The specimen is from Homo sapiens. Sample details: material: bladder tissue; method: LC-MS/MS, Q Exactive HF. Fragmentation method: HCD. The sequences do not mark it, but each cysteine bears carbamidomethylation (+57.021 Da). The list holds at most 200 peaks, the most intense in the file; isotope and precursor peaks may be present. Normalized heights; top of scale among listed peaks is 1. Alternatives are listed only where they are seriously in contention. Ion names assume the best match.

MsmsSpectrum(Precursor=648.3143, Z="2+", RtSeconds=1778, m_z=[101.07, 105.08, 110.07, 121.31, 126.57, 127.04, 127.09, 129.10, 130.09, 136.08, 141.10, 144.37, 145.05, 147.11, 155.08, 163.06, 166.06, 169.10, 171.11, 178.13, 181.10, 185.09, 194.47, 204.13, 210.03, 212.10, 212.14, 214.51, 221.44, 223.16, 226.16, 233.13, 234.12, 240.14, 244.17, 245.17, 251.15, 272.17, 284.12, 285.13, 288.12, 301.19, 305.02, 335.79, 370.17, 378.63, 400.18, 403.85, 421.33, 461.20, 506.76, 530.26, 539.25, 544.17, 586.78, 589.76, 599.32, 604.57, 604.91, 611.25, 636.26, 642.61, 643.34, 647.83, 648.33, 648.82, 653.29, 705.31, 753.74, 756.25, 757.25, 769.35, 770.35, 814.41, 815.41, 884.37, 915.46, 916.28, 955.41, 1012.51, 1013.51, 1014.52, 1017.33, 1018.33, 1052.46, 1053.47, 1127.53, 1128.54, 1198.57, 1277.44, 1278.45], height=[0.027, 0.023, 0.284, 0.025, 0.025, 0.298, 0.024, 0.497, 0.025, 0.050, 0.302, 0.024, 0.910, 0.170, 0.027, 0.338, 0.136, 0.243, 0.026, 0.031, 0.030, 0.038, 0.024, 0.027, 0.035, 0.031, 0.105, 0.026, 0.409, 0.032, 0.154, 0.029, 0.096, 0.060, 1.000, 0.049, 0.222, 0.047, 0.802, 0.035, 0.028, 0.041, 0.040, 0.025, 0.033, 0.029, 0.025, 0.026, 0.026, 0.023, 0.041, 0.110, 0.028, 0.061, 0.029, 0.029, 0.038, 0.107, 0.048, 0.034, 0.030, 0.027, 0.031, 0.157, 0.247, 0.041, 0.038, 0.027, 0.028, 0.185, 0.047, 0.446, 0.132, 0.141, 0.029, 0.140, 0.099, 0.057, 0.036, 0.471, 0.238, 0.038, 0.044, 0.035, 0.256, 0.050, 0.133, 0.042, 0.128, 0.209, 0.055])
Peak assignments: 147.11 (y1) | 244.17 (y2) | 530.26 (y6) | 643.34 (y7) | 814.41 (y9) | 915.46 (y10) | 1012.51 (y11) | 506.76 (y11++) | 1127.53 (y12) | 1198.57 (y13) | 169.10 (b2) | 284.12 (b3) | 539.25 (b6) | 653.29 (b7) | 1052.46 (b12) | 129.10 (y1-H2O) | 130.09 (y1-NH3) | 226.16 (y2-H2O) | 636.26 (b7-NH3) | 141.10 (a2) | 171.11 (int. LG) | 370.17 (int. PTGN) | 245.17 (y2 iso1) | 285.13 (b3 iso1) | 815.41 (y9 iso1) | 1013.51 (y11 iso1) | 1014.52 (y11 iso2) | 1053.47 (b12 iso1) | 1128.54 (y12 iso1)
Sequence: PADPTGNLGGGDPK (prob. 99%)
PTMs: none | Chemical formula: C54H86N16O21 | Calculated monoisotopic mass: 1294.6153 Da | Mass error: -1.0 ppm | Source protein: 2'-5'-oligoadenylate synthase 1 (OAS1, P00973) | Location: 301-314 | Measured neutral mass: 1294.614 Da | Stretches of unproven order: G9-D12